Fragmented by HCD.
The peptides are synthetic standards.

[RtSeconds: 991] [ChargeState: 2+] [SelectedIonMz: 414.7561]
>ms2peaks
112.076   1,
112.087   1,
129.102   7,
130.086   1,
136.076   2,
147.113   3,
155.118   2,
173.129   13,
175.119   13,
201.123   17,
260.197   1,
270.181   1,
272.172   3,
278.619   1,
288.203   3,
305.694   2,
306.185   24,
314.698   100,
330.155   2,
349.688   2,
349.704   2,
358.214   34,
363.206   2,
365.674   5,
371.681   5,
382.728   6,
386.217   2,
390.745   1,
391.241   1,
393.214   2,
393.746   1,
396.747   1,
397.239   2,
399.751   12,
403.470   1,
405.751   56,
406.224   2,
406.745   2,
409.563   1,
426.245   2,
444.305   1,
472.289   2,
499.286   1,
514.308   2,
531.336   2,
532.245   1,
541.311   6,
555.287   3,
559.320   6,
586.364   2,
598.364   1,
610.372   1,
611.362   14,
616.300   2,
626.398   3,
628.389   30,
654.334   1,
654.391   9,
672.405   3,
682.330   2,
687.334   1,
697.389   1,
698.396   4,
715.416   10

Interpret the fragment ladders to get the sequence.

At charge 2+, a precursor m/z of 414.7561 gives a neutral mass of 827.498 Da.

Starting from water plus a proton (19.018), the y series reads from the C-terminus:
y1 175.119: +156.101 = R
y2 288.203: +113.084 = L/I
y3 444.305: +156.102 = R
y4 531.336: +87.031 = S
y5 628.389: +97.053 = P
y6 715.416: +87.027 = S
End of the y ladder to MH+: 113.09 = L/I

In the b series, reading runs from the N-terminus and begins at a proton (1.007):
b2 201.123: +200.116 = a gap that fits L/I + S, or T + V (order open)
b? 541.311: +340.188 = a stretch that the mass alone does not identify
b? 654.391: +113.080 = L/I
MH+ less water exceeds the last b ion by 156.10, corresponding to R

The peptide that matches is LSPSRIR, with a calculated mass of 827.498 Da. The ladders do not distinguish L from I.

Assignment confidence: almost certain
Marked peaks: [(112.087, "imm(R-NH3)"), (173.129, "a2+"), (175.119, "y1+"), (201.123, "b2+"), (270.181, "a3+"), (288.203, "y2+"), (305.694, "y5-H2O++"), (306.185, "y5-NH3++"), (314.698, "y5++"), (349.704, "y6-NH3++"), (358.214, "y6++"), (405.751, "prec-H2O++"), (444.305, "y3+"), (514.308, "y4-NH3+"), (531.336, "y4+"), (541.311, "b5+"), (610.372, "y5-H2O+"), (611.362, "y5-NH3+"), (626.398, "a6+"), (628.389, "y5+"), (654.391, "b6+"), (698.396, "y6-NH3+"), (715.416, "y6+")]